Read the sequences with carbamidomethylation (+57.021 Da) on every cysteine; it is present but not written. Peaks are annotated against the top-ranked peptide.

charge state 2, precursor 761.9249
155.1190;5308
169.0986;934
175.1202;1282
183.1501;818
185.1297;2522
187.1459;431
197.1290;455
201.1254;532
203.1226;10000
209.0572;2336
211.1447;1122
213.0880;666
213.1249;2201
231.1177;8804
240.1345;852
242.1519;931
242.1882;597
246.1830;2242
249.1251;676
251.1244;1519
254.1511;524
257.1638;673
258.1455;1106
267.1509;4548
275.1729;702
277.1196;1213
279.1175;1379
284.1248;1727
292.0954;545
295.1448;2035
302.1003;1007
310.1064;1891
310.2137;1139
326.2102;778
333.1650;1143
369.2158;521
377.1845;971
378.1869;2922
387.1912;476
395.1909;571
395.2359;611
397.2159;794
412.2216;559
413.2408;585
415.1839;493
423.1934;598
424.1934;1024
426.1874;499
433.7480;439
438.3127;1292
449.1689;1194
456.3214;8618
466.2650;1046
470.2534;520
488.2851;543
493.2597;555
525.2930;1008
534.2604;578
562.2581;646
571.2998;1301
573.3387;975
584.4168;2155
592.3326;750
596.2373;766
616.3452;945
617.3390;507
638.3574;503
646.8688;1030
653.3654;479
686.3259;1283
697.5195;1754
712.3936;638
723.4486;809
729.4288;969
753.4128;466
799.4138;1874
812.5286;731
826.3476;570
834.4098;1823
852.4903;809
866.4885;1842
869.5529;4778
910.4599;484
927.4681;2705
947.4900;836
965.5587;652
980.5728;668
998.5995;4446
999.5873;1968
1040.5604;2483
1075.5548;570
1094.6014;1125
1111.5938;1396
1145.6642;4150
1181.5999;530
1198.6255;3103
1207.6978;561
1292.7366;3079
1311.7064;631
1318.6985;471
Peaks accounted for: [(203.1226, "a_2+"), (231.1177, "b_2+"), (246.1830, "y_2+"), (302.1003, "int EGD"), (310.2137, "int PIV"), (378.1869, "b_3+"), (415.1839, "int EGDI"), (426.1874, "int MFF"), (438.3127, "y_4-H2O+"), (449.1689, "int FEGD"), (456.3214, "y_4+"), (573.3387, "y_10++"), (584.4168, "y_5+"), (638.3574, "y_11-NH3++"), (646.8688, "y_11++"), (712.3936, "y_12++"), (753.4128, "p-NH3++"), (812.5286, "y_7+"), (826.3476, "b_7+"), (869.5529, "y_8+"), (980.5728, "y_9-H2O+"), (998.5995, "y_9+"), (1145.6642, "y_10+"), (1292.7366, "y_11+")]
Best hit: VMFFEGDIKPIVK
Probability: 0.99
PTMs: none | Formula: C73H115N15O18S | Calculated mass: 1521.8265 Da | Precursor error: +5.7 ppm | Backbone bonds with an ion: 10 of 12 | Measured neutral mass: 1521.835 Da | Residues whose order the peaks leave open: P10-I11, V12-K13

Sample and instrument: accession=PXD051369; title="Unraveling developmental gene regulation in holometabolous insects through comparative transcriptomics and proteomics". Sample species: Bombyx mori. Recorded for this sample: material: whole animal; time: egg, freshly laid (white); stage: egg. The digestion used trypsin. Which instrument and fragmentation? Orbitrap Exploris 480 and HCD.